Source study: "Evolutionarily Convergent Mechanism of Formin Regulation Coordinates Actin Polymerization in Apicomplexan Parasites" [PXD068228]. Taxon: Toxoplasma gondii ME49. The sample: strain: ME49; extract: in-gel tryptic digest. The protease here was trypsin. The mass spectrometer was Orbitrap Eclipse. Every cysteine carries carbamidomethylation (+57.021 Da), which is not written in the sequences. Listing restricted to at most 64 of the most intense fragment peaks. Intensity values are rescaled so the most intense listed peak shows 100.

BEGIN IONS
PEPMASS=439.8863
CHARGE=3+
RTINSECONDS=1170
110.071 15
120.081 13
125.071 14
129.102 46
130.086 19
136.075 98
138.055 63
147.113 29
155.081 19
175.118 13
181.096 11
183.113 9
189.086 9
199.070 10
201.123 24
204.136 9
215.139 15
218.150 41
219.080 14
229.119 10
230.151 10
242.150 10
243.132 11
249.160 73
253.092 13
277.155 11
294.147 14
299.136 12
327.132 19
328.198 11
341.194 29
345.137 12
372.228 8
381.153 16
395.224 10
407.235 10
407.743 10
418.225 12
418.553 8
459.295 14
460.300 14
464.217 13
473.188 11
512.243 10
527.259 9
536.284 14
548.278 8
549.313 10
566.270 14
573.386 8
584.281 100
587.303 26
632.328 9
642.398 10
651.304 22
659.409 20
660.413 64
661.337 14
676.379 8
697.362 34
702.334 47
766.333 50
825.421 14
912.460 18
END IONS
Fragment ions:
147.113  y1
204.136  y2
341.194  y3
527.259  y5
584.281  y6
697.362  y7
825.421  y9
912.460  y10
277.155  b2
129.102  y1-H2O
130.086  y1-NH3
566.270  y6-H2O
512.243  y11-H2O^2
249.160  a2
242.150  GAL internal
381.153  GADH internal
110.071  immonium H
136.075  immonium Y
Assignment: YIESGALGADHGK - 99%
Modifications: none
Chemical formula: C57H88N16O20
Precursor mass error: +0.8 ppm
Share of listed intensity explained: 41%
Bond coverage: 9 of 12
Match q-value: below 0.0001
Taxon: Toxoplasma gondii
Order not fixed by the main ion series: Y1-I2, G5-A6, A9-D10
Likely also present: LDDELM(ox)K/2 at m/z 440.21, with b2 229.119, y2 294.147, y3 407.235, b4 473.188, y5 651.304, y6 766.333